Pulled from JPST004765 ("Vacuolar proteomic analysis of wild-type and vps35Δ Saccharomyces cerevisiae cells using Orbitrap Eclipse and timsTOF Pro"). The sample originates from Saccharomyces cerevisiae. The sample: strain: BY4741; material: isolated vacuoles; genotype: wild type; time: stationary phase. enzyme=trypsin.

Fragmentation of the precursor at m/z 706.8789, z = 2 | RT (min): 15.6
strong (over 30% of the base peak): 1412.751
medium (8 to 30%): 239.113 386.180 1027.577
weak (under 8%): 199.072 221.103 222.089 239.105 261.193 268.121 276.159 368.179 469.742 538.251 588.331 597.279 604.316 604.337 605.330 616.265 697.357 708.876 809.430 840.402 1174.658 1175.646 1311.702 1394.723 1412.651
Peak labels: 1412.75 = parent, 386.18 = b3, 1027.58 = y9, 239.11 = b2, 1174.66 = y10, 1311.70 = y11, 809.43 = b7, 469.74 = b8²⁺, 221.10 = b2-H2O, 604.34 = y5, 597.28 = b5
Putative peptide: THFPNVIESQLK
How sure: 99%
Mods: none | Molecular formula: C64H101N17O19 | Calculated monoisotopic mass: 1411.7460 Da | Error: -1.9 ppm | Bonds covered: 6 of 11 | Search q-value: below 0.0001 | Protein match: Vacuolar protein sorting-associated protein 33 (VPS33, P20795) | Protein positions: 144-155 | Precursor neutral mass: 1411.743 Da | Order not fixed by the main ion series: P4-N5, V6-I7, S9-K12